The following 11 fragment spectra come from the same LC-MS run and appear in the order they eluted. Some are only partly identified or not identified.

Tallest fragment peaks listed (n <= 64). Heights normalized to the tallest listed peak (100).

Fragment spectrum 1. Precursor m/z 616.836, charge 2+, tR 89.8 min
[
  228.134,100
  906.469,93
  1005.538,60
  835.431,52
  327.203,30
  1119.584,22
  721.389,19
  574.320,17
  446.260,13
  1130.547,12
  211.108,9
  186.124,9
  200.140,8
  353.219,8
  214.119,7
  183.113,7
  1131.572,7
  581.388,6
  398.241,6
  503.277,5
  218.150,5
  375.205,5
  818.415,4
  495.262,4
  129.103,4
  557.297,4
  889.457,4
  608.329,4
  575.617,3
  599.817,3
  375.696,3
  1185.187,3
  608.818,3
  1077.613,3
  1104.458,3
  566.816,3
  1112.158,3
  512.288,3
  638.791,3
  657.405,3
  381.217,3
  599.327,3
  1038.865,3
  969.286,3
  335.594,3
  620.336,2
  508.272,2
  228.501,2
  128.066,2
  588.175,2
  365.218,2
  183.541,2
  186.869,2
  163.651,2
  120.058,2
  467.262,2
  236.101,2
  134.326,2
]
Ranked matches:
1) INVANFQK[+100.0160]AK - 99%
PTMs: succinylation on K8; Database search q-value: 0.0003
Peak assignments:
228.134,b2
906.469,y7
1005.538,y8
835.431,y6
327.203,b3
1119.584,y9
721.389,y5
574.320,y4
446.260,y3
211.108,b2-NH3
186.124,internal NV-CO
200.140,a2
214.119,internal NV
398.241,b4
503.277,y8++
218.150,y2
495.262,b5-NH3
129.103,y1-H2O
557.297,y4-NH3
512.288,b5
381.217,b4-NH3

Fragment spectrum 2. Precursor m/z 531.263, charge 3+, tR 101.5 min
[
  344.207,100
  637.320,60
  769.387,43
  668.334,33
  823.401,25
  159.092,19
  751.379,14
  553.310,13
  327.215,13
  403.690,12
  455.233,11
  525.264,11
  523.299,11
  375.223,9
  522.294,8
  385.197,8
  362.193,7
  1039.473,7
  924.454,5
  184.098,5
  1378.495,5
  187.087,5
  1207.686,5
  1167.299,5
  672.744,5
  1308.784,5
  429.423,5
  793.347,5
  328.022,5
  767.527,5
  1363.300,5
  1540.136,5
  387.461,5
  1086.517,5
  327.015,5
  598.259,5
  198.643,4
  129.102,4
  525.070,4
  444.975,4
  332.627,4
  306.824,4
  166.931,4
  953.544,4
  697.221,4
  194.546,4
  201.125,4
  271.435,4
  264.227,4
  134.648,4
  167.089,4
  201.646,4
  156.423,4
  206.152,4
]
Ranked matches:
1) GRIPEDTWDFK[+100.0160]K - 90%
2) GRIPEDTWDFKK[+100.0160] - 10%
PTMs: succinylation on K11; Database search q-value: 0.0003
Peak assignments, taking the likeliest candidate:
637.320,y4
769.387,b7
668.334,b6
823.401,y5
159.092,immonium W
751.379,b7-H2O
553.310,b5
327.215,b3
403.690,y5-NH3++
525.264,precursor-H2O+++
375.223,y2
522.294,y3
385.197,b7++
1039.473,y7
924.454,y6
129.102,y1-H2O

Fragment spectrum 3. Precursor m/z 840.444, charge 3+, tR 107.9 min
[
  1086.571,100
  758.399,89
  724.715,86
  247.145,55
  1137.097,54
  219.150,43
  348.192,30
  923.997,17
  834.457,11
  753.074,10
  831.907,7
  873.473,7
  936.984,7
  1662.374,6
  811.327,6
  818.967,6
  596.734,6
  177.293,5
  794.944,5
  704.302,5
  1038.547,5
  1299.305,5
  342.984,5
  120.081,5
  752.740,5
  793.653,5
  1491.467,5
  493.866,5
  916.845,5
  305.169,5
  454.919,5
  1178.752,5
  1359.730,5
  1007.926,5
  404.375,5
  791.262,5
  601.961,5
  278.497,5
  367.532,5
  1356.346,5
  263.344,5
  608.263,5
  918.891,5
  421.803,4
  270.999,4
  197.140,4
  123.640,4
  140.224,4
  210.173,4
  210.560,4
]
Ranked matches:
1) FVTPK[+100.0160]GSNVVRPYTPVSDLSQK - 60%
2) anything else - 40%
Peak assignments:
1086.571,y19++
758.399,y7-H2O
724.715,y19+++
247.145,b2
1137.097,y20++
219.150,a2
348.192,b3
923.997,y17++
873.473,y8
794.944,y14++
120.081,immonium F

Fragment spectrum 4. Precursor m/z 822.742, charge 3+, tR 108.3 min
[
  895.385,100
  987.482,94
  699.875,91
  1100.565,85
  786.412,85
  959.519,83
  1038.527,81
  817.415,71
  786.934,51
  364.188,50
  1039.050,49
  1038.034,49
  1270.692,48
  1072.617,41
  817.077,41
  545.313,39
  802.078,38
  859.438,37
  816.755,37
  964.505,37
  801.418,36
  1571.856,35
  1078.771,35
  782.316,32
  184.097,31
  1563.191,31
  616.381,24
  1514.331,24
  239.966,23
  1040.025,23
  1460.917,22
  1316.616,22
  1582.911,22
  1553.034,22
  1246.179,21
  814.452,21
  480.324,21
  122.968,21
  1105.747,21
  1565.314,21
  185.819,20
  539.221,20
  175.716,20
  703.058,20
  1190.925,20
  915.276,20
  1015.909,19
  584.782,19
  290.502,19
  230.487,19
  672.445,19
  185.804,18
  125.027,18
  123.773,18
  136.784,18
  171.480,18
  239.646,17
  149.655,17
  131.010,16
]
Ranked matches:
1) K[+100.0160]YM[+15.9949]DQLPVSSELDIDQNVKK - 90%
PTMs: succinylation on K1 and oxidation on M3; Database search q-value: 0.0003
Peak assignments:
895.385,b6
786.412,y14++
959.519,y8
1038.527,y18++ isotope
817.415,precursor-NH3+++ isotope
364.188,a2
1038.034,y18++
1270.692,y11-H2O
1072.617,y9
817.077,precursor-NH3+++
816.755,precursor-H2O+++
964.505,y17++
801.418,precursor-CH4SO+++
1571.856,y14
782.316,b5
616.381,y5
539.221,b3

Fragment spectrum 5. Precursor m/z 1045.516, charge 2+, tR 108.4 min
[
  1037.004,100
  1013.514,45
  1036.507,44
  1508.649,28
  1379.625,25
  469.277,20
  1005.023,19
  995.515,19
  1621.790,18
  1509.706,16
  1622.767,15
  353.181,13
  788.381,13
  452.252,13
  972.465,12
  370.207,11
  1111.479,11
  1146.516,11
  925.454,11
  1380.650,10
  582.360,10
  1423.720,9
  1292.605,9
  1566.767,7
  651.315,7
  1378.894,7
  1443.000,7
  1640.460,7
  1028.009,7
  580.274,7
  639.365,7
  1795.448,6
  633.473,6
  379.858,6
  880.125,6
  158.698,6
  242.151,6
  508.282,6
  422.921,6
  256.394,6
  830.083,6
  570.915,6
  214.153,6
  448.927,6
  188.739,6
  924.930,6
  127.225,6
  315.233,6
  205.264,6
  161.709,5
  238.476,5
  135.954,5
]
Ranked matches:
1) QLQVIESFEK[+100.0160]HAM[+15.9949]TNAK - 99%
PTMs: succinylation on K10 and oxidation on M13; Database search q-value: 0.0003
Peak assignments:
1037.004,precursor-NH3++
1013.514,precursor-CH4SO++
1036.507,precursor-H2O++
1508.649,y12
1379.625,y11
469.277,b4
353.181,b3-NH3
788.381,y7
452.252,b4-NH3
972.465,b16++
370.207,b3
582.360,b5
1292.605,y10
651.315,y6
580.274,y5
242.151,b2
214.153,a2
924.930,y15++

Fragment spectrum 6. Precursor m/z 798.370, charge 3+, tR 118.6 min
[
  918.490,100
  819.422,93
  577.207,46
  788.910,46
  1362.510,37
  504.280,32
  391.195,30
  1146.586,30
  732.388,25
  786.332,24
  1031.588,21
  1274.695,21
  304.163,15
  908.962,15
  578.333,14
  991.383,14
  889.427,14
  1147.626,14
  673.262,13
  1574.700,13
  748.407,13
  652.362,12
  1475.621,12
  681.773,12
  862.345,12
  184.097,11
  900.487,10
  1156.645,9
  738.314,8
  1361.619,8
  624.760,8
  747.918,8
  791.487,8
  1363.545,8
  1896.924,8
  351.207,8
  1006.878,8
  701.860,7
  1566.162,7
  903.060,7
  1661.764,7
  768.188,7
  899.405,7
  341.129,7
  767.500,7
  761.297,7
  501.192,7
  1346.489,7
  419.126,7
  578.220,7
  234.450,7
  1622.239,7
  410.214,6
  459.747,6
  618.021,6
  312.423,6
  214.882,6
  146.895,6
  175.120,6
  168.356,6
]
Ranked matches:
1) WENM[+15.9949]PSTEQQDIVSK[+100.0160]LSER - 98%
PTMs: oxidation on M4 and succinylation on K15; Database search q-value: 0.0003
Peak assignments:
918.490,y7
819.422,y6
577.207,b4
1362.510,b11
504.280,y4
391.195,y3
1146.586,y9
732.388,y5
1031.588,y8
304.163,y2
908.962,y15++
991.383,b8
1574.700,b13
1475.621,b12
862.345,b7
900.487,y7-H2O
701.860,y11++
761.297,b6
501.192,internal EQQD
410.214,y6++
459.747,y7++
175.120,y1

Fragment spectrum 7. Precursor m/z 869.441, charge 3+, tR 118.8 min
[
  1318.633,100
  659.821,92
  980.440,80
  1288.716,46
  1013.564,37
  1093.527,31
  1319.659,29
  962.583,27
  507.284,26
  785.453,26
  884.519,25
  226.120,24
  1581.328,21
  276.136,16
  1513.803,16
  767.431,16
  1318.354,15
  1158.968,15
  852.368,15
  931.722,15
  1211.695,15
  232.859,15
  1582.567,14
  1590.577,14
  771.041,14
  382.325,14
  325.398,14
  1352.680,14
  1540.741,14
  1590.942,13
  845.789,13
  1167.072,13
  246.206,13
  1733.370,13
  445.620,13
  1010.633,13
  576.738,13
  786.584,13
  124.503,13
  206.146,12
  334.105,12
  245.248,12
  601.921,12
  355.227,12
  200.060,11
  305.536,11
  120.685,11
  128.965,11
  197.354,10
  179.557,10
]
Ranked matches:
1) LGSK[+100.0160]VTVVEFQPQIGASM[+15.9949]DGEVAK - 90%
PTMs: succinylation on K4 and oxidation on M18; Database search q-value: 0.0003
Peak assignments:
1318.633,y13
659.821,y13++
980.440,y10
1013.564,b9
1093.527,y11
507.284,b9++
785.453,b7
884.519,b8
226.120,internal QP
276.136,internal FQ
1513.803,b13
767.431,b7-H2O
852.368,y8

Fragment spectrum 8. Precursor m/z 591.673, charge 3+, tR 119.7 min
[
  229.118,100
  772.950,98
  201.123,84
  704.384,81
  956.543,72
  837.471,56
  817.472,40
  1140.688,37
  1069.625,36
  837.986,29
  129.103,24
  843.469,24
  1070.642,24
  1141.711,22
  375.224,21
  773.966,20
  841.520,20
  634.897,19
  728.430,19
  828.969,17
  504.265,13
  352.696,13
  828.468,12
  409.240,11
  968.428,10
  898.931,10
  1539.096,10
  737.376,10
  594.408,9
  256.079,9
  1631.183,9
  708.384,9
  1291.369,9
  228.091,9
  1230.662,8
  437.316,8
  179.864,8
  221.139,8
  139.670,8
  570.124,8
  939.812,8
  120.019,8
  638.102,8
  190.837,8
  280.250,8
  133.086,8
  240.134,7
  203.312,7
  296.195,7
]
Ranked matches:
1) VEFEKPLLLLSEK[+100.0160]K - 95%
PTMs: succinylation on K13; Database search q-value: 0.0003
Peak assignments:
229.118,b2
772.950,y12++
201.123,a2
704.384,y5
956.543,b8
837.471,y13++
817.472,y6
1140.688,y9
1069.625,b9
129.103,y1-H2O
843.469,b7
375.224,y2
634.897,y10++
828.969,y13-NH3++
504.265,y3
352.696,y5++
828.468,y13-H2O++
409.240,y6++
437.316,internal PLLL

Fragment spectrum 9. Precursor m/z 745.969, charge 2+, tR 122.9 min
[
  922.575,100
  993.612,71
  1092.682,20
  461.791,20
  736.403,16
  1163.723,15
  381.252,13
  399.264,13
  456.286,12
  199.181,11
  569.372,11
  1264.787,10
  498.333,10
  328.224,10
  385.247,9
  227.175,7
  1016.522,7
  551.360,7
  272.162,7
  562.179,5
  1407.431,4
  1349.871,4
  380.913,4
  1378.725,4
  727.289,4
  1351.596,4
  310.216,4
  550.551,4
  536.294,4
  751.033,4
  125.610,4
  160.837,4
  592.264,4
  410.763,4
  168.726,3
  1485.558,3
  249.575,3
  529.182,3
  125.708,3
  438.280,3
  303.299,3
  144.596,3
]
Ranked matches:
1) LITAVAPPVK[+100.0160]LLR - 90%
PTMs: succinylation on K10; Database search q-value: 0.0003
Peak assignments:
922.575,y7
993.612,y8
1092.682,y9
461.791,y7++
1163.723,y10
381.252,b4-H2O
399.264,b4
199.181,a2
569.372,b6
1264.787,y11
498.333,b5
328.224,b3
385.247,internal ITAV
227.175,b2
551.360,b6-H2O
272.162,internal TAV
310.216,b3-H2O

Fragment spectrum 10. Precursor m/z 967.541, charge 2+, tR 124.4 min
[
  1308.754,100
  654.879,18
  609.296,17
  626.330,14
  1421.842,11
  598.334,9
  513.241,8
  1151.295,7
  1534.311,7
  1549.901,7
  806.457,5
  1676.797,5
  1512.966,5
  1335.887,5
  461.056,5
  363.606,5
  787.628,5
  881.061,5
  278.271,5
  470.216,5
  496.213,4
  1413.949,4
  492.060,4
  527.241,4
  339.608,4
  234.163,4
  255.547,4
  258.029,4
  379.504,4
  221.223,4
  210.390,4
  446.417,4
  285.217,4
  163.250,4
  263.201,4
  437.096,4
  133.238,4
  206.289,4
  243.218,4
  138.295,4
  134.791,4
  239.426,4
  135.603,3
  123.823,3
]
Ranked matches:
1) AANQGALPPDLSLIVK[+100.0160]AR - 60%
2) anything else - 40%
Peak assignments:
1308.754,y11
654.879,y11++
609.296,b7-NH3
626.330,b7
1421.842,y12
598.334,a7
513.241,b6
1549.901,y14
496.213,b6-NH3

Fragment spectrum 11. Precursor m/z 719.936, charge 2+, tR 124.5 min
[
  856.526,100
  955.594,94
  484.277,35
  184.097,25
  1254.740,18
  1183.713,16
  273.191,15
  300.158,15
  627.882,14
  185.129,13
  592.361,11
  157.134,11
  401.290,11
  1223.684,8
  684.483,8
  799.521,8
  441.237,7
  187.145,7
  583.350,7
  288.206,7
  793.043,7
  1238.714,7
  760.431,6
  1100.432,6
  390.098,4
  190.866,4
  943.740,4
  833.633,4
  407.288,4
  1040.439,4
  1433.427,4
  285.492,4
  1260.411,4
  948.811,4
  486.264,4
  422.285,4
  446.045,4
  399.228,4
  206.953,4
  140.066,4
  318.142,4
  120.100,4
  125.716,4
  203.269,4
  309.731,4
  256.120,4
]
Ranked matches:
1) ALAK[+100.0160]VGDGLLLIR - 99%
PTMs: succinylation on K4; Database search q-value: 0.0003
Peak assignments:
856.526,y8
955.594,y9
484.277,b4
1254.740,y11
1183.713,y10
300.158,internal AK[+100.0160]
627.882,y11++
185.129,b2
592.361,y10++
157.134,a2
401.290,y3
684.483,y6
799.521,y7
583.350,b5
288.206,y2
399.228,internal AK[+100.0160]V

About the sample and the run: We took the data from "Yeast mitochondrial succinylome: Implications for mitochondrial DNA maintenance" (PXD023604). Source organism: Saccharomyces cerevisiae. The protease here was trypsin. Measured on LTQ Orbitrap Elite (HCD).